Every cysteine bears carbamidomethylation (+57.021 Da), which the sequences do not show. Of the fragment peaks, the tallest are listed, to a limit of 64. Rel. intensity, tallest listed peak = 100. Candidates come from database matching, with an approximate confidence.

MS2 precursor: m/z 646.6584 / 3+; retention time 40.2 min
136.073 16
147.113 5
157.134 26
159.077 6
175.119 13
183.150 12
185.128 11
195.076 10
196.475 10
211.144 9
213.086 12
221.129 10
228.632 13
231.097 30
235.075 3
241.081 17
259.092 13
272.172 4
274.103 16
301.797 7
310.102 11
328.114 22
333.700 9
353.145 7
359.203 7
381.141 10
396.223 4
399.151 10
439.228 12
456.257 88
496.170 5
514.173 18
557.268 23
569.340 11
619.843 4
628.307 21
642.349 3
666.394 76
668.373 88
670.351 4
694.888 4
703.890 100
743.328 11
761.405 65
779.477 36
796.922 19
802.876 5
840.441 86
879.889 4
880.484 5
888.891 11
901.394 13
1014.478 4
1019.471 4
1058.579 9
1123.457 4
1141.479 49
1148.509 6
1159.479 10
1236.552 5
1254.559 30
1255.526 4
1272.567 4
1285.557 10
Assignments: 175.119 (y1 +R); 359.203 (y3 +PS); 456.257 (y4 +P); 228.632 (y4(2+)); 569.340 (y5 +L); 666.394 (y6 +P); 333.700 (y6(2+)); 779.477 (y7 +L); 619.843 (y11(2+)); 668.373 (y12(2+) +P); 703.890 (y13(2+) +A); 761.405 (y14(2+) +D); 796.922 (y15(2+) +A); 840.441 (y16(2+) +S); 259.092 (b2 +EE); 1159.479 (b11); 1272.567 (b12 +L); 439.228 (y4-NH3); 694.888 (y13-H2O(2+)); 241.081 (b2-H2O); 328.114 (b3-H2O); 399.151 (b4-H2O); 514.173 (b5-H2O); 1141.479 (b11-H2O); 1254.559 (b12-H2O); 231.097 (a2); 159.077 (int SA); 183.150 (int LP-CO); 211.144 (int LP); 274.103 (int SAD); 557.268 (int PSRTD); 670.351 (int PSRTDL)
Candidate sequences:
1. EESADAPSRTDLPLPPSR, very strong, 99%
PTMs: none; Formula: C81H132N24O31; Error: +2.2 ppm; Share of listed intensity explained: 77%; Cleavages seen: 12 of 17; Organism: Sordaria macrospora; Observed mass: 1936.953 Da; Order not fixed by the main ion series: S8-D11, P16-S17

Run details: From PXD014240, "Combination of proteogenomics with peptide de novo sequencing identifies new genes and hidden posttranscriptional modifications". Sample organism: Sordaria macrospora. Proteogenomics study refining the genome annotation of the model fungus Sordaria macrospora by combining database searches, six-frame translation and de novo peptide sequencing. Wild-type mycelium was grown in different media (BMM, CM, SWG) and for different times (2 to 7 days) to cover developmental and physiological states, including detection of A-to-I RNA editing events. Digestion: trypsin.